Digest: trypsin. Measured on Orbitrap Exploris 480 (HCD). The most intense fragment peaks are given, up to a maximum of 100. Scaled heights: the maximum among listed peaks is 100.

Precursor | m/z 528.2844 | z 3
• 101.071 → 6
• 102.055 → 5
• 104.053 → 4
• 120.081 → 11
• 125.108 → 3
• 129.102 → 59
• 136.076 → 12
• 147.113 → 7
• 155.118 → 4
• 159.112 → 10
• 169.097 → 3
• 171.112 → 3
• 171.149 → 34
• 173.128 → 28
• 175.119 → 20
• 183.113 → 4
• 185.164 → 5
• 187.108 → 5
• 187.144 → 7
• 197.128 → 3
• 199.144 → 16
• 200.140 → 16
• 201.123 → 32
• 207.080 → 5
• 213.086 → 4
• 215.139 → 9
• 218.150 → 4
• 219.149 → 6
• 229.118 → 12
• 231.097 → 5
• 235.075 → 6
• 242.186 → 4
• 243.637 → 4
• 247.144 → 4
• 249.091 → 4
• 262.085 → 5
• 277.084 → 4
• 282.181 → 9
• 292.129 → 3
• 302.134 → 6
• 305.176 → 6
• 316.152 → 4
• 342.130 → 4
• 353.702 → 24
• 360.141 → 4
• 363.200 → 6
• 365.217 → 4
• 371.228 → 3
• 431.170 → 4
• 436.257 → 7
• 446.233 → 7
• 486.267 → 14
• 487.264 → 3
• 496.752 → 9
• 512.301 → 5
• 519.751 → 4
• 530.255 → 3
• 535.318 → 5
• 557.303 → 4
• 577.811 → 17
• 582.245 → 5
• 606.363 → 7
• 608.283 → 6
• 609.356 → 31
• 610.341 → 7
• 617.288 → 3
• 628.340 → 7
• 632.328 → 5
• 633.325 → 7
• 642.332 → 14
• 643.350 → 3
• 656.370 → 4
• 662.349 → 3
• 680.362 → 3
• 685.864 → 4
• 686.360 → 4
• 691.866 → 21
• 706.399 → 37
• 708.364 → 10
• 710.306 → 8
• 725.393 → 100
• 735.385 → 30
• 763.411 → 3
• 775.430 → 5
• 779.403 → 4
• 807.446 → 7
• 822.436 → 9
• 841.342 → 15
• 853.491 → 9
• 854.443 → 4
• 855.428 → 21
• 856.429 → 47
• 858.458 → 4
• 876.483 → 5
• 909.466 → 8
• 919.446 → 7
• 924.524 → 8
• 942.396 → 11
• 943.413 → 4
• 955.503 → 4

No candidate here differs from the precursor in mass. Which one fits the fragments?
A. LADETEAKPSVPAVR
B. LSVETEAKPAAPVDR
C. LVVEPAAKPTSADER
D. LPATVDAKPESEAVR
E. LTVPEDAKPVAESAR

Candidate B, LSVETEAKPAAPVDR.

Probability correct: 99%
Fragment annotation:
ion	m/z
immonium E	102.055
a2	173.128
y1	175.119
b2-H2O	183.113
b2	201.123
y4++	243.637
b3-H2O	282.181
internal TEA	302.134
internal SVE	316.152
internal ETE-H2O	342.130
internal ETE	360.141
y7++	363.200
y4	486.267
y5	557.303
y11++	577.811
y6	628.340
y12-H2O++	633.325
y12++	642.332
y13++	691.866
y7-NH3	708.364
y7	725.393
y14++	735.385
y8	853.491
b8	858.458
y9	924.524
b9	955.503
Likely also present: M(ox)SDTAVAFAK, 2+, precursor 528.75. Ions: y1 147.113, y2 218.150, b2 235.075, y3 365.217, y4 436.257, y6 606.363, y8 822.436, y9 909.466